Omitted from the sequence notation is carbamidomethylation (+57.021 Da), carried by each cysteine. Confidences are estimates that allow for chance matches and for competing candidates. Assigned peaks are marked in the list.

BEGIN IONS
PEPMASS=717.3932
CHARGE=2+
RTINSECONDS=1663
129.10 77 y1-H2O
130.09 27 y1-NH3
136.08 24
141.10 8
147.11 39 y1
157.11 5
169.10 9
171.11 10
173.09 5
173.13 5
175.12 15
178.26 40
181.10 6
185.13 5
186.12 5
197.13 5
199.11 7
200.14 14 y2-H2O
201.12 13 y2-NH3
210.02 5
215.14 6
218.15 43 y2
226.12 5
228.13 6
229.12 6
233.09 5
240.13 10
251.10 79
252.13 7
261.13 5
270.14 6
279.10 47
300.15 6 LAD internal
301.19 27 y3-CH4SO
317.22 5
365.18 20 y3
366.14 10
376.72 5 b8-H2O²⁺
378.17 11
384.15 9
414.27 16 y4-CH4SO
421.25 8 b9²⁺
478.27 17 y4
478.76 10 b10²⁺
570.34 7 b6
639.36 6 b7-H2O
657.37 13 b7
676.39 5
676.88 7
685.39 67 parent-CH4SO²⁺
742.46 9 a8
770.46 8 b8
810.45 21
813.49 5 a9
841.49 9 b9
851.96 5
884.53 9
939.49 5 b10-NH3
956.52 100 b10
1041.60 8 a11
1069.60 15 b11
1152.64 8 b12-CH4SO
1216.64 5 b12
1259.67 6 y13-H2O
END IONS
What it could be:
#1 RAITGASLADIM(+15.99)AK: 99%
Calculated monoisotopic mass: 1432.7708 Da
Mass error: +0.7 ppm
Intensity explained: 59%
Bonds covered: 8 of 13
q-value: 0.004
Source protein: Large ribosomal subunit protein eL24 (RPL24, P83731)
Protein positions: 80-93
Organism: Homo sapiens
Measured neutral mass: 1432.772 Da
Peptide ends: one end was not made by the enzyme
Stretches of unproven order: R1-A6

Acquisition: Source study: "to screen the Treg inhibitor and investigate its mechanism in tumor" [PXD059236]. The origin of the sample is Homo sapiens. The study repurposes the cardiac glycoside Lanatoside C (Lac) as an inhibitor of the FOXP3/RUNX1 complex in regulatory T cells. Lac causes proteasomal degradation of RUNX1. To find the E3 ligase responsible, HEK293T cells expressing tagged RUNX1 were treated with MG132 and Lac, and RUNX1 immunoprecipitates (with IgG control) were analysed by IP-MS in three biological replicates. The sample: strain: HEK293T expressing RUNX1-Clu-Myc; genotype: overexpression of RUNX1-Clu-Myc; treatment: MG132 then Lanatoside C; dose: MG132 5 µM; time: MG132 1 h, then Lanatoside C 6 h. The proteins underwent trypsin digestion. How were the spectra acquired? On Orbitrap Fusion Lumos, using HCD.